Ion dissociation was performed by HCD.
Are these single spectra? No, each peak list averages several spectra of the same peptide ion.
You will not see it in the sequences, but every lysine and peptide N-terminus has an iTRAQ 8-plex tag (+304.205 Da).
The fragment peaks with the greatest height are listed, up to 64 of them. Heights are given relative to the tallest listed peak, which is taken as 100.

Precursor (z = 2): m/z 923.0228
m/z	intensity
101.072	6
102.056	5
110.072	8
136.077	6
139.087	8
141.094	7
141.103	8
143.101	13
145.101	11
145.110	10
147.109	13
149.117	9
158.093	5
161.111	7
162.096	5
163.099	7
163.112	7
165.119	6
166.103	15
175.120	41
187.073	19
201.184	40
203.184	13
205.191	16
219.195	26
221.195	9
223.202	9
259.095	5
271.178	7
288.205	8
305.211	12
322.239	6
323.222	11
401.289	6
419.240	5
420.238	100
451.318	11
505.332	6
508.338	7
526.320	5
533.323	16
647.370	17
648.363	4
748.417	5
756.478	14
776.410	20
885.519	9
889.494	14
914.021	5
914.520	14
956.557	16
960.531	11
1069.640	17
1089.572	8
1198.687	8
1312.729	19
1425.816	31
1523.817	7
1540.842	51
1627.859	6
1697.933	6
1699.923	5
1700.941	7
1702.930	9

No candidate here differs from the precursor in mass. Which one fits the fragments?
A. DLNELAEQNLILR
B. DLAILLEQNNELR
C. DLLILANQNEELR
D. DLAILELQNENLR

Which one? A, DLNELAEQNLILR.

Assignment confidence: 99%
Peak annotations: 101.072 -> imm. Q, 102.056 -> imm. E, 158.093 -> y1-NH3, 175.120 -> y1, 271.178 -> y2-NH3, 288.205 -> y2, 305.211 -> cleaved tag, 401.289 -> y3, 420.238 -> b1, 505.332 -> a2, 526.320 -> y9-H2O++, 533.323 -> b2, 647.370 -> b3, 648.363 -> y11-NH3++, 748.417 -> a4, 756.478 -> y6, 776.410 -> b4, 885.519 -> y7, 889.494 -> b5, 914.021 -> precursor-H2O++, 914.520 -> precursor-NH3++, 956.557 -> y8, 960.531 -> b6, 1069.640 -> y9, 1089.572 -> b7, 1198.687 -> y10, 1312.729 -> y11, 1425.816 -> y12, 1540.842 -> b11-NH3